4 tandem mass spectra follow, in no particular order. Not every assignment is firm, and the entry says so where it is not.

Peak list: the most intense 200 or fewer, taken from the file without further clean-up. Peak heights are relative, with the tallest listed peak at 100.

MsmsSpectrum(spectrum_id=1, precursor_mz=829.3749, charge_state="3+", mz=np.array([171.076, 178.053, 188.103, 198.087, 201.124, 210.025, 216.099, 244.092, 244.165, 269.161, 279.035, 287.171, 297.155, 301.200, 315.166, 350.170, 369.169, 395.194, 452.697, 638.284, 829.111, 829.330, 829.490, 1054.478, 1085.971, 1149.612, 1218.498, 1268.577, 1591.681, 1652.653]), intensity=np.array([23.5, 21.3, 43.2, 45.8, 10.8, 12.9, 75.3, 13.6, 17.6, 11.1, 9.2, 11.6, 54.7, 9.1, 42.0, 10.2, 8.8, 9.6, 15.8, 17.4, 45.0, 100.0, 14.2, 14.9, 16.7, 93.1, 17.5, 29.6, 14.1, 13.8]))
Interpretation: NTVYSSSGVC[+57.0215]VLYEC[+57.0215]KDQTM[+15.9949]K selected as M+1 (good, 90%)
Share of listed intensity explained: 45%; Protein's organism: Homo sapiens; Precursor neutral mass: 2485.103 Da (M+1 peak); Stretches of unproven order: N1-T2, Y4-L12, Y13-K16, D17-Q18, T19-K21
Peaks accounted for:
188.103: a2
198.087: b2-H2O
201.124: int TV
216.099: b2
244.092: int DQ
287.171: a3
297.155: b3-H2O
315.166: b3
350.170: int VYS
395.194: y3
638.284: y5
1085.971: y18++
1218.498: y9

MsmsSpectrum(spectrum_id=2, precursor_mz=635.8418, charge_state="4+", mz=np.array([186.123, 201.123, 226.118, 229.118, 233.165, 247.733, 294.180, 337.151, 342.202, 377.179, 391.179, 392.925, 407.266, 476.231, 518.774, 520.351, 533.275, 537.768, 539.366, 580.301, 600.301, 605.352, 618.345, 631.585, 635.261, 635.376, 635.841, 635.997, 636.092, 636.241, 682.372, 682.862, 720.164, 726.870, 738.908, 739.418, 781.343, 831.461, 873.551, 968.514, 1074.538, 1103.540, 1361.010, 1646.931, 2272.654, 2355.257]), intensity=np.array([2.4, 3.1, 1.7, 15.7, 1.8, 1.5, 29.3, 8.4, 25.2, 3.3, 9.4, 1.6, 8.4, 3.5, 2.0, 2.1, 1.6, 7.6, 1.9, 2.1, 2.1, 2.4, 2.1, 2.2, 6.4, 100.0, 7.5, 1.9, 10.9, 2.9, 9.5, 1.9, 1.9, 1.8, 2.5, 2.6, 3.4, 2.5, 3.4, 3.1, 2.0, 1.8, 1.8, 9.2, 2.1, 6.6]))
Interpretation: K[+57.0215]AEEEHLGILGPQLHADVGDKVK (speculative, 20%); or [+57.0215]-KAEEEHLGILGPQLHADVGDKVK (speculative, 15%)
The site of the modification is ambiguous.
Precursor neutral mass: 2539.338 Da
Peaks accounted for (first sequence):
391.179: b6++
476.231: b8++
631.585: precursor-NH3++++
635.841: precursor++++
636.092: precursor++++ iso1
682.372: y13++
738.908: y14++
781.343: b6
831.461: y8
968.514: y9
1646.931: y16
2355.257: y22

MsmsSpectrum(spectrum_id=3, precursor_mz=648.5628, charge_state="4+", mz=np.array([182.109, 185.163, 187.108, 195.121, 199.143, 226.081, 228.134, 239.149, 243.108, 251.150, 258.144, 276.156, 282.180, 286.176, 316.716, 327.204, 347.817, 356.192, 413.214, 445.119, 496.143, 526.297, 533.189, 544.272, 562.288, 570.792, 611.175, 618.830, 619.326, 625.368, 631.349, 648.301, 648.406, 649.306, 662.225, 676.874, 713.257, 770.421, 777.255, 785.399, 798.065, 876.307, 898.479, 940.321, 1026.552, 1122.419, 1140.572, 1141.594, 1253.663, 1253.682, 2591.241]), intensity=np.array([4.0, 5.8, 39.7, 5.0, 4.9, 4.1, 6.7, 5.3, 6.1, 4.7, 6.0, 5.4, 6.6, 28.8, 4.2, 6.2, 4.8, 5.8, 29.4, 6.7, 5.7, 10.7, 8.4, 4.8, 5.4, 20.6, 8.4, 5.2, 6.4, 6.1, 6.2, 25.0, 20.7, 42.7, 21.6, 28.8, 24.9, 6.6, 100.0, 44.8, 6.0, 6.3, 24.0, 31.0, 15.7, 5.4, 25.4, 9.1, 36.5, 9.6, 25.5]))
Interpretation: [+57.0215]-M[+15.9949]PC[+57.0215]AEDYLSVVLNQLC[+57.0215]VLHEK (tentative, 50%); or [+57.0215]-MP[+15.9949]C[+57.0215]AEDYLSVVLNQLC[+57.0215]VLHEK (speculative, 20%)
The site of the modification is ambiguous.
Precursor neutral mass: 2590.222 Da
Peaks accounted for (first sequence):
187.108: int SV
199.143: int VV
228.134: int LN
243.108: int NQ
251.150: int LH
258.144: y2-H2O
276.156: y2
286.176: int SVV
327.204: int VLN
356.192: int LNQ
413.214: y3
526.297: y4
533.189: b4
562.288: y9-NH3++
570.792: y9++
618.830: y10-NH3++
619.326: y10-NH3++ iso1
625.368: y5
662.225: b5
676.874: y11++
713.257: b6-CH4SO
777.255: b6
785.399: y6
898.479: y7
940.321: b7
1026.552: y8
1122.419: b9-H2O
1140.572: y9
1253.663: y10
2591.241: precursor

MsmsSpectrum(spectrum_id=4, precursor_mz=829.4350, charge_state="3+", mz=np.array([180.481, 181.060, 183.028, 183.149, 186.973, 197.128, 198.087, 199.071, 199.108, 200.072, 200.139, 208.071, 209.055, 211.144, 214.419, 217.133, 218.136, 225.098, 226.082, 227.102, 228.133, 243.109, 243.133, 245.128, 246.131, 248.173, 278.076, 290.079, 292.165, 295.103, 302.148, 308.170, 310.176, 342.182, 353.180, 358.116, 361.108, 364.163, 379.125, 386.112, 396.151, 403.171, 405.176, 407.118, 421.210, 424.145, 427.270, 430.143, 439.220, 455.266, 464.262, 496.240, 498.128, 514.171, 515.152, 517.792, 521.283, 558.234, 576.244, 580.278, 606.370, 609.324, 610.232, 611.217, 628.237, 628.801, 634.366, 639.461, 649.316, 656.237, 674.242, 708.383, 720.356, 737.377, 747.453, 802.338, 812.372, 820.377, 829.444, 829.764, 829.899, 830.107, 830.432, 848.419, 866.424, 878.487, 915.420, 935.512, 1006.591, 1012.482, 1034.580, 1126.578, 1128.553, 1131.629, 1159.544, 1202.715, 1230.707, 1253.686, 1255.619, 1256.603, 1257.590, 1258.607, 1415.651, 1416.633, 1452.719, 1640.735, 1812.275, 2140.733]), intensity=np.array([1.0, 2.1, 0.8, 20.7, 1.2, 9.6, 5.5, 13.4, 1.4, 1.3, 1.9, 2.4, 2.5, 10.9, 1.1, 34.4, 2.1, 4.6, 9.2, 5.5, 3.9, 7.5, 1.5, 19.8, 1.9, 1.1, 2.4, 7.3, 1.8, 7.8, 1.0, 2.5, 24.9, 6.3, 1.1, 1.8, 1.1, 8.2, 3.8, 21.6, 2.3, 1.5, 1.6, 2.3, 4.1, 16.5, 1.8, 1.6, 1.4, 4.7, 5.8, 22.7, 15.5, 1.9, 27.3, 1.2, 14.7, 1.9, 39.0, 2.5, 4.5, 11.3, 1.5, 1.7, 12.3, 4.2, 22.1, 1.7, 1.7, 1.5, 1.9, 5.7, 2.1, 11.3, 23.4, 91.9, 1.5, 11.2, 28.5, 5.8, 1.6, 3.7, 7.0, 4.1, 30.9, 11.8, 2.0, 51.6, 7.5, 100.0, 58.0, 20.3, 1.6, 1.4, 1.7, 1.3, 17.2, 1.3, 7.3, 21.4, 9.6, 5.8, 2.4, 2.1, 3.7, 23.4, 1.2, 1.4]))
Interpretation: [+57.0215]-AVVHGILMGVPVPFPIPEPDGC[+57.0215]K (tentative, 40%); or AVVH[+57.0215]GILMGVPVPFPIPEPDGC[+57.0215]K (speculative, 20%)
The site of the modification is ambiguous.
Precursor neutral mass: 2485.283 Da
Peaks accounted for (first sequence):
183.149: int PI-CO
197.128: int VP
199.108: int PE-CO
200.139: a2
211.144: int PI
217.133: int PF-CO
218.136: int PF-CO iso1
227.102: int PE
228.133: b2
245.128: int PF
246.131: int PF iso1
308.170: int HGI
342.182: int PFP
364.163: y3
455.266: int PFPI
464.262: b4
517.792: b10++
521.283: b5
558.234: y5-H2O
576.244: y5
580.278: y10++
606.370: a6
628.801: y11++
634.366: b6
649.316: int PIPEPD
656.237: int PEPDGC[+57.0215]
747.453: b7
802.338: y7
878.487: b8
915.420: y8
935.512: b9
1006.591: a10
1012.482: y9
1034.580: b10
1131.629: b11
1159.544: y10
1230.707: b12
1256.603: y11
1452.719: y13

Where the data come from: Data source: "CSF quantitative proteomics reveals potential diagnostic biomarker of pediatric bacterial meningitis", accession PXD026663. The material is from Homo sapiens. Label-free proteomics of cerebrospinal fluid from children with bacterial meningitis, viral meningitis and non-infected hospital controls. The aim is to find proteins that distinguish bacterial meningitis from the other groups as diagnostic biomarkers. CSF 50 ul, RapigestSF denaturation, DTT reduction, IAM alkylation, overnight trypsin digestion, desalting; nanoLC (EASY-nLC 1000) Q Exactive Plus, 120 min gradient, DDA HCD. Digestion enzyme: trypsin. Note that fragments of known charge are reported as if singly charged.